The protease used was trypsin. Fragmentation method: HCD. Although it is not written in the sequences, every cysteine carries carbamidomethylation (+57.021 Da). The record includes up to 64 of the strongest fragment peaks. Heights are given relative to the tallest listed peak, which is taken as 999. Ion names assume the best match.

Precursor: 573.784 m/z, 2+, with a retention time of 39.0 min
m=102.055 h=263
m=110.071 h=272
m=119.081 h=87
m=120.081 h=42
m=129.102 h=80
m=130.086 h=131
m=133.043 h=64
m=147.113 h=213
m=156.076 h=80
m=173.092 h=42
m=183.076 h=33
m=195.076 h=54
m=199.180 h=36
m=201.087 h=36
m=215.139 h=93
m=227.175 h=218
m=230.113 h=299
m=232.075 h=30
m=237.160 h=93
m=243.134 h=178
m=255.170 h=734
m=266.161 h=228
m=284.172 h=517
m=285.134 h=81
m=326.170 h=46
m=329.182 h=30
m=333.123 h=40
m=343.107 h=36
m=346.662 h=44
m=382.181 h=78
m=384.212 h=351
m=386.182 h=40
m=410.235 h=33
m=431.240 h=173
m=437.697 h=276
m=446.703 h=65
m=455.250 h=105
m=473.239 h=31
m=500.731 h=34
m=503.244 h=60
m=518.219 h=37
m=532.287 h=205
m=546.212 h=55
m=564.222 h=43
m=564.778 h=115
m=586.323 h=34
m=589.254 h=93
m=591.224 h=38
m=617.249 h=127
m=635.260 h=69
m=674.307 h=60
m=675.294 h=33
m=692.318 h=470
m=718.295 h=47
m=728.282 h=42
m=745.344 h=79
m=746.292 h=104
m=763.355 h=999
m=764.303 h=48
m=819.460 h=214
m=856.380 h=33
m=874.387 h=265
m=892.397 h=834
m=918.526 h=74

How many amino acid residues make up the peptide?
Residue count: 9.

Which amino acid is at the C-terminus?
K, lysine.

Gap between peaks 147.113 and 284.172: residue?
The step is 137.059; histidine (H) has residue mass 137.059 and matches it.

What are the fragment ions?
mz,ion
147.113,y1
284.172,y2
431.240,y3
532.287,y4
692.318,y5
346.662,y5²⁺
763.355,y6
382.181,y6²⁺
892.397,y7
446.703,y7²⁺
503.244,y8²⁺
255.170,b2
384.212,b3
455.250,b4
500.731,b8²⁺
129.102,y1-H2O
130.086,y1-NH3
266.161,y2-H2O
674.307,y5-H2O
675.294,y5-NH3
745.344,y6-H2O
874.387,y7-H2O
437.697,y7-H2O²⁺
237.160,b2-H2O
227.175,a2
564.778,precursor-H2O²⁺
173.092,internal EA-CO
183.076,internal EA-H2O
201.087,internal EA
215.139,internal LE-CO
232.075,internal AC
243.134,internal LE
285.134,internal FH
333.123,internal ACT
386.182,internal TFH
546.212,internal CTFH
102.055,E immonium
110.071,H immonium
120.081,F immonium
133.043,C(cam) immonium

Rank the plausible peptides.
- [Formyl]-LLEACTFHK, probability 90%